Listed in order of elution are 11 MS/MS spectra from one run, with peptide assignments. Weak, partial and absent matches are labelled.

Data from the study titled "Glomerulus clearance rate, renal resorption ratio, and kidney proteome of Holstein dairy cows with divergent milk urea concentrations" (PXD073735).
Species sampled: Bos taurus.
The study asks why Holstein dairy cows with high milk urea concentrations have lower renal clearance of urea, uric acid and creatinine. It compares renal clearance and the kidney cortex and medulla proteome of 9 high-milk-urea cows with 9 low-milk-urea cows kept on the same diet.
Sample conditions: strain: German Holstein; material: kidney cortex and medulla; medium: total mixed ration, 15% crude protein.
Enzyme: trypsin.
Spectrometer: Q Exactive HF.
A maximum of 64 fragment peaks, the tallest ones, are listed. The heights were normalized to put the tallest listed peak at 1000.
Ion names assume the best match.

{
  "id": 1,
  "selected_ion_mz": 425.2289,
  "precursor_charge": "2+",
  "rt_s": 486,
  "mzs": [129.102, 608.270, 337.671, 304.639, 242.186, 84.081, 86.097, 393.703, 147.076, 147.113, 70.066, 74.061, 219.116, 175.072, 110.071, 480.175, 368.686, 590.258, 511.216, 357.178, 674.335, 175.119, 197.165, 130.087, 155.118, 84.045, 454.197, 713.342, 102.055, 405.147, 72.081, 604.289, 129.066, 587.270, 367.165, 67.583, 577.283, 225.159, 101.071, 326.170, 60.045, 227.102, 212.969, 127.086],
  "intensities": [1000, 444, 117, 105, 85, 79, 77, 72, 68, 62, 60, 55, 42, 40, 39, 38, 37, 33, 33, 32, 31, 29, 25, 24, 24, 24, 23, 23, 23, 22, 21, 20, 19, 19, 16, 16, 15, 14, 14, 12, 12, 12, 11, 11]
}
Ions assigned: 147.113 -> y1, 367.165 -> y3, 454.197 -> y4, 511.216 -> y5, 608.270 -> y6, 304.639 -> y6++, 368.686 -> y7++, 242.186 -> b2, 129.102 -> y1-H2O, 130.087 -> y1-NH3, 590.258 -> y6-H2O, 225.159 -> b2-NH3, 60.045 -> immonium S, 70.066 -> immonium P, 84.081 -> immonium K-NH3, 86.097 -> immonium L/I
Best hit: IKPGSM(diox)GK
Conf.: high
Share of listed intensity explained: 71% | Measured neutral mass: 848.443 Da

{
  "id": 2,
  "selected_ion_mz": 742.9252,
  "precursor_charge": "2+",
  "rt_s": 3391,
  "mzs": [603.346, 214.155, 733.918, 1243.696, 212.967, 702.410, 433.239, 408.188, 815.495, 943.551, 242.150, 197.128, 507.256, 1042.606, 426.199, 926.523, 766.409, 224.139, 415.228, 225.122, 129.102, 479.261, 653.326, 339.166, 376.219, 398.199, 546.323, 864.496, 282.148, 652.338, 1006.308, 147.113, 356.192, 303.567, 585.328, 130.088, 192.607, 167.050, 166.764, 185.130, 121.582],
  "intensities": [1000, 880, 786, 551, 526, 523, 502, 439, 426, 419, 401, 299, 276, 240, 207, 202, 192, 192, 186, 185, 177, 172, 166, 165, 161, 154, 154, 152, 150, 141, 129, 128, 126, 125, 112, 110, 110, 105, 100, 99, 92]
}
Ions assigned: 147.113 -> y1, 376.219 -> y3, 433.239 -> y4, 546.323 -> y5, 603.346 -> y6, 702.410 -> y7, 815.495 -> y8, 943.551 -> y9, 1243.696 -> y13, 242.150 -> b2, 356.192 -> b4, 129.102 -> y1-H2O, 130.088 -> y1-NH3, 415.228 -> y4-H2O, 585.328 -> y6-H2O, 926.523 -> y9-NH3, 224.139 -> b2-H2O, 225.122 -> b2-NH3, 282.148 -> b3-NH3, 339.166 -> b4-NH3, 426.199 -> b5-NH3, 652.338 -> b7-H2O, 653.326 -> b7-NH3, 766.409 -> b8-NH3, 864.496 -> b9-H2O, 214.155 -> a2, 733.918 -> precursor-H2O++
Best hit: QLGGSVQLVGIGTQK
Conf.: moderate
Measured neutral mass: 1483.836 Da

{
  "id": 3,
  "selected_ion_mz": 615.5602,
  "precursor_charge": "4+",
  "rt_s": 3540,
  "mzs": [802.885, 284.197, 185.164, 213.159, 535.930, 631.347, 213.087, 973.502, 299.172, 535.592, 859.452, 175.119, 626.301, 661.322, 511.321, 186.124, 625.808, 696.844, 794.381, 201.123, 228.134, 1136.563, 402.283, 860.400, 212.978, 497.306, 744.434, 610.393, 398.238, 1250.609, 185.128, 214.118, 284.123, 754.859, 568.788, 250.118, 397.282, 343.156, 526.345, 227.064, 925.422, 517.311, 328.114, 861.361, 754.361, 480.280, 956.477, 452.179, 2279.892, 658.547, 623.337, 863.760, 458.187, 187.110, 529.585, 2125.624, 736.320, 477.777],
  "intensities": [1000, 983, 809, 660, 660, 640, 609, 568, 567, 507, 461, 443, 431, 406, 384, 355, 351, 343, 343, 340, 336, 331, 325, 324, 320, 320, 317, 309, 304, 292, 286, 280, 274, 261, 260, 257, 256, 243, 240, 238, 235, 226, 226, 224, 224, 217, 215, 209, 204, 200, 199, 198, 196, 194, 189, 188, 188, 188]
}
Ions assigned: 175.119 -> y1, 402.283 -> y3, 517.311 -> y4, 631.347 -> y5, 744.434 -> y6, 859.452 -> y7, 973.502 -> y8, 1136.563 -> y9, 568.788 -> y9++, 1250.609 -> y10, 625.808 -> y10++, 661.322 -> y11++, 696.844 -> y12++, 754.361 -> y13++, 802.885 -> y14++, 535.592 -> y14+++, 860.400 -> y15++, 213.159 -> b2, 284.197 -> b3, 397.282 -> b4, 511.321 -> b5, 610.393 -> b6, 956.477 -> y8-NH3, 794.381 -> y14-NH3++, 185.164 -> a2, 185.128 -> IA internal, 186.124 -> NV-CO internal, 213.087 -> DP internal, 214.118 -> NV internal, 228.134 -> IN internal, 284.123 -> PDA internal, 299.172 -> AIN internal, 328.114 -> DPD internal, 398.238 -> AINV internal, 458.187 -> NVED internal, 535.930 -> y14+++ isotope, 754.859 -> y13++ isotope
Best hit: VIAINVEDPDAANYNDINDVKR at M+1
Conf.: very high
Share of listed intensity explained: 75% | From protein: Inorganic pyrophosphatase (PPA1, P37980) | Measured neutral mass: 2458.212 Da (M+1 peak)

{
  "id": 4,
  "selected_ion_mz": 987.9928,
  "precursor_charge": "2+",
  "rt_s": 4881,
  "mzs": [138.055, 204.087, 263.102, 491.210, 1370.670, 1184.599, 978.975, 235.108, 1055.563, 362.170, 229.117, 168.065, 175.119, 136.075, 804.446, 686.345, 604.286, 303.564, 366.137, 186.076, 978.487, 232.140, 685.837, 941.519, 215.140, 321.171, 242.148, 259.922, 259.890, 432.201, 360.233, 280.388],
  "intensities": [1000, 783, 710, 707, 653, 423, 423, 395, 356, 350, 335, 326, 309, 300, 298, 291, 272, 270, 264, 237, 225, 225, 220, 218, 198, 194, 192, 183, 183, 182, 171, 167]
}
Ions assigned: 175.119 -> y1, 232.140 -> y2, 804.446 -> y8, 941.519 -> y9, 1055.563 -> y10, 1184.599 -> y11, 1370.670 -> y12, 685.837 -> y12++, 263.102 -> b2, 362.170 -> b3, 491.210 -> b4, 604.286 -> b5, 235.108 -> a2, 978.487 -> precursor-H2O++, 978.975 -> precursor-NH3++, 215.140 -> TL internal, 229.117 -> VE internal, 686.345 -> y12++ isotope
Best hit: DFVEIWENHTSGTLLGR at M+1
Conf.: very high
Share of listed intensity explained: 60% | From protein: Cubilin (CUBN, F1MKV7) | Measured neutral mass: 1973.971 Da (M+1 peak)

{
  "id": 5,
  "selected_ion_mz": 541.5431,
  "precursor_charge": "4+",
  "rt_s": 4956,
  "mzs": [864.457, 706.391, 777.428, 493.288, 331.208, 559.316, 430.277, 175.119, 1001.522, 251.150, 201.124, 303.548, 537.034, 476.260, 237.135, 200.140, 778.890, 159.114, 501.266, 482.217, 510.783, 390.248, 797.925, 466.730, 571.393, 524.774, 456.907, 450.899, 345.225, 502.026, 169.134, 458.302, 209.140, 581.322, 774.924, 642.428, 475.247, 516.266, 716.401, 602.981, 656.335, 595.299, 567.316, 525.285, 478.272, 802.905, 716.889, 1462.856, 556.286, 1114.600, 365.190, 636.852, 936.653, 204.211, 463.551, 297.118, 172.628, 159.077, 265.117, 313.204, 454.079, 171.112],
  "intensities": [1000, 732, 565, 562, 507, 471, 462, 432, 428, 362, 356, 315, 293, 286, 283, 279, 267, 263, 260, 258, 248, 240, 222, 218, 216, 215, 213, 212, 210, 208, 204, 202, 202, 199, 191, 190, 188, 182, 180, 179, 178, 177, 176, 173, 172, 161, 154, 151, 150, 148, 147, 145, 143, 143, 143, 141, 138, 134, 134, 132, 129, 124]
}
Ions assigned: 175.119 -> y1, 331.208 -> y3, 430.277 -> y4, 559.316 -> y5, 706.391 -> y6, 777.428 -> y7, 864.457 -> y8, 1001.522 -> y9, 501.266 -> y9++, 1114.600 -> y10, 778.890 -> y14++, 602.981 -> y16+++, 493.288 -> b4, 475.247 -> b8++, 524.774 -> b9++, 581.322 -> b10++, 476.260 -> b4-NH3, 466.730 -> b8-NH3++, 516.266 -> b9-NH3++, 537.034 -> precursor-NH3++++, 159.077 -> SA internal, 251.150 -> IH internal, 365.190 -> NIH internal
Best hit: KNIHINDNVLHSAFEVGVR at M+1
Conf.: very high
Share of listed intensity explained: 52% | From protein: GDP-L-fucose synthase (GFUS, A0A3Q1M2A1) | Measured neutral mass: 2162.143 Da (M+1 peak)

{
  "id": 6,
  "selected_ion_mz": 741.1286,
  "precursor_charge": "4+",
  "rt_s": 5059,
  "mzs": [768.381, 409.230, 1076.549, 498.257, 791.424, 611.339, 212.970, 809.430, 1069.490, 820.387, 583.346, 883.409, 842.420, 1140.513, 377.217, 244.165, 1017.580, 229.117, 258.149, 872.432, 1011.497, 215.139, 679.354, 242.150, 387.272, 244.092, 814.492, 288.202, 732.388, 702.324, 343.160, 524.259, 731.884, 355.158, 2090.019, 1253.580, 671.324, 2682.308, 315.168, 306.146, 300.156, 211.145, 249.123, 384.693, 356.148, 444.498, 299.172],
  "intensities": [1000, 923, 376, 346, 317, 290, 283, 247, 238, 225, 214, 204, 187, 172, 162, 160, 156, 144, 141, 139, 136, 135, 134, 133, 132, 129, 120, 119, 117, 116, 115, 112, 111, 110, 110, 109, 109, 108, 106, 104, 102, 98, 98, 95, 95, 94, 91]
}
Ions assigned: 409.230 -> y3, 524.259 -> y4, 671.324 -> y5, 768.381 -> y6, 384.693 -> y6++, 883.409 -> y7, 1069.490 -> y8, 1140.513 -> y9, 820.387 -> y14++, 211.145 -> b2, 498.257 -> b5, 611.339 -> b6, 809.430 -> b8, 791.424 -> b8-H2O, 583.346 -> a6, 215.139 -> TL internal, 229.117 -> DL internal, 242.150 -> LQ internal, 300.156 -> DLA internal
Best hit: LPDTALPTLQNGVAVTDLAWDPFDPHR at M+2
Conf.: low
Close rivals: LPDTALPTLQN(deam)GVAVTDLAWDPFDPHR at M+1 [low]
Deamidation and a 13C precursor both add about 1 Da.
From protein: Coronin-7 (CORO7, Q0V8F1) | Measured neutral mass: 2960.485 Da (M+2 peak)

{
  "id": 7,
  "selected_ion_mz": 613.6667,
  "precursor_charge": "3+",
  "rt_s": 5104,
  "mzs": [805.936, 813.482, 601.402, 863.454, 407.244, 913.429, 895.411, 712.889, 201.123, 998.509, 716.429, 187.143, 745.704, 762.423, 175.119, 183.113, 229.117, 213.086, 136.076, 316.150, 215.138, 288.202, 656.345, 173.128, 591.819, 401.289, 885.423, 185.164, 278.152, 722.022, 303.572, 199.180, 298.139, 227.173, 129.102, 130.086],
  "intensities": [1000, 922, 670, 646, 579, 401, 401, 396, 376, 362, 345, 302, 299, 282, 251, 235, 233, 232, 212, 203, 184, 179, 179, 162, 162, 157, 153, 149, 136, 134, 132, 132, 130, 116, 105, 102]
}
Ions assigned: 175.119 -> y1, 288.202 -> y2, 401.289 -> y3, 601.402 -> y5, 716.429 -> y6, 813.482 -> y7, 407.244 -> y7++, 656.345 -> y11++, 712.889 -> y12++, 762.423 -> y13++, 805.936 -> y14++, 863.454 -> y15++, 229.117 -> b2, 316.150 -> b3, 913.429 -> b8, 298.139 -> b3-H2O, 895.411 -> b8-H2O, 201.123 -> a2, 199.180 -> LL-CO internal, 213.086 -> PD internal, 227.173 -> LL internal
Best hit: LDSVIEFSIPDSLLIR and a sodium ion in place of a proton (+21.982 Da), position not fixed by the fragments
Conf.: high
From protein: Adenylate kinase 2, mitochondrial (AK2, P08166) | Measured neutral mass: 1837.978 Da

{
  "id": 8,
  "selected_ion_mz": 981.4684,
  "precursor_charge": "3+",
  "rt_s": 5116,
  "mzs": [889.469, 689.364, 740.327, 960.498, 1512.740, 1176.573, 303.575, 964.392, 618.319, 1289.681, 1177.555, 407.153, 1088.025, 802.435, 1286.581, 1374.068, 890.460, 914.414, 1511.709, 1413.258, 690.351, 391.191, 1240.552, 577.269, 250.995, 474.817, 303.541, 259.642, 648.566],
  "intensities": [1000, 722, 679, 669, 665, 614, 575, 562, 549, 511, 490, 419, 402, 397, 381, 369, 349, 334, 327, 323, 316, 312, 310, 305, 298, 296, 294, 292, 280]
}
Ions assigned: 618.319 -> y5, 689.364 -> y6, 802.435 -> y7, 889.469 -> y8, 960.498 -> y9, 1176.573 -> y11, 1289.681 -> y12, 407.153 -> b3, 577.269 -> b5, 740.327 -> b6
Best hit: N(deam)YQVAYPDC(pam)SPVMILSEASLADLNTR
Conf.: moderate
Close rivals: NYQ(deam)VAYPDC(pam)SPVMILSEASLADLNTR [very low]
These differ only in where the modification sits.
From protein: Mitochondrial amidoxime reducing component 2 (MTARC2, Q1LZH1) | Measured neutral mass: 2941.383 Da

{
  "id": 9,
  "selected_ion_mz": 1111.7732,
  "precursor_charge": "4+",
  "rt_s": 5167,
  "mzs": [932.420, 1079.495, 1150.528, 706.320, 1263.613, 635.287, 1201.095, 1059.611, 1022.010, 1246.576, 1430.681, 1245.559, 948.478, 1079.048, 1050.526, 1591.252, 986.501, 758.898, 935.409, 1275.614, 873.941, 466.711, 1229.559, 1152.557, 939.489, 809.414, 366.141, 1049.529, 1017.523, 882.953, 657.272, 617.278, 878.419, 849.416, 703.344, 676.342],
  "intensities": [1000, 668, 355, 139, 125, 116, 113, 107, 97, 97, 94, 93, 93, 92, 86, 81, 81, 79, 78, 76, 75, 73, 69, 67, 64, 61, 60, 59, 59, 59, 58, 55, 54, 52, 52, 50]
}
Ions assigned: 635.287 -> y5, 706.320 -> y6, 932.420 -> y8, 466.711 -> y8++, 1079.495 -> y9, 1150.528 -> y10, 1263.613 -> y11, 758.898 -> b14++, 809.414 -> b15++, 882.953 -> b16++, 948.478 -> b17++, 1022.010 -> b18++, 1050.526 -> b19++, 1079.048 -> b20++, 1201.095 -> b22++, 1246.576 -> b34+++, 617.278 -> y5-H2O, 873.941 -> b16-H2O++, 939.489 -> b17-H2O++, 657.272 -> PEATEE internal
Best hit: IKPAWVQADHGAELTFMFGGPFLTDESSM(ox)LAFPEATEEEK at M+1
Conf.: high
Share of listed intensity explained: 76% | From protein: Carboxylic ester hydrolase (CES3, F1MI11) | Measured neutral mass: 4443.064 Da (M+1 peak)

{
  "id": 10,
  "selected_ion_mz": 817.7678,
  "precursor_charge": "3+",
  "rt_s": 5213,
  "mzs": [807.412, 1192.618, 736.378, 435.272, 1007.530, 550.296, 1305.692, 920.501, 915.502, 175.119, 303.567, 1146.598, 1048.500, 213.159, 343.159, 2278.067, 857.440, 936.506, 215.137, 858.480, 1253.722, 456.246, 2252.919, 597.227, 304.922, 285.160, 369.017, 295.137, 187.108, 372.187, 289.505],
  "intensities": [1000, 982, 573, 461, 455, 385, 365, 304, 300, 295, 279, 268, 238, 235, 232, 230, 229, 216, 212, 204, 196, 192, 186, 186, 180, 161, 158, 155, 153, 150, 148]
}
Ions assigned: 175.119 -> y1, 435.272 -> y3, 550.296 -> y4, 736.378 -> y5, 807.412 -> y6, 920.501 -> y7, 1007.530 -> y8, 1192.618 -> y10, 1305.692 -> y11, 1146.598 -> b12, 343.159 -> b4-H2O, 456.246 -> b5-H2O, 213.159 -> VI internal, 215.137 -> TI internal, 372.187 -> ASNV internal
Best hit: ATSTITSIASNVIGQSLAWDFIR
Conf.: high
Share of listed intensity explained: 65% | From protein: Aminopeptidase N (ANPEP, P79098) | Measured neutral mass: 2450.282 Da | Specificity: one end was not made by the enzyme

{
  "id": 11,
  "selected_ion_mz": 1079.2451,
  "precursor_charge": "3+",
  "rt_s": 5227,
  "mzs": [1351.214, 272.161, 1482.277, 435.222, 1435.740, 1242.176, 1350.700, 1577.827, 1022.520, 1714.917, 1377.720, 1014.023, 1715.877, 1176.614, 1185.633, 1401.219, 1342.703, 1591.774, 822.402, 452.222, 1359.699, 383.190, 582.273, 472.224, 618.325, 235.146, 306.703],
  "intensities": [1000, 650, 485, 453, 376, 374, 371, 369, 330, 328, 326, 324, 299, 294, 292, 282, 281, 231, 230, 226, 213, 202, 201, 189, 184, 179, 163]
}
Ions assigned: 452.222 -> y4, 822.402 -> y7, 1022.520 -> y9, 1377.720 -> y12, 1577.827 -> y14, 1714.917 -> y15, 1014.023 -> y18++, 1350.700 -> y24++, 272.161 -> b3, 435.222 -> b4, 1359.699 -> y12-H2O, 1176.614 -> y21-NH3++
Best hit: SAIYVSMIQTLAQLHSLNIQSLQLEGYGR at M+2
Conf.: moderate
Close rivals: SAIYVSMIQ(deam)TLAQLHSLNIQSLQLEGYGR at M+1 [very low]
Deamidation and a 13C precursor both add about 1 Da.
From protein: Acyl-CoA dehydrogenase family member 11 (ACAD11, Q0P5G8) | Measured neutral mass: 3234.713 Da (M+2 peak)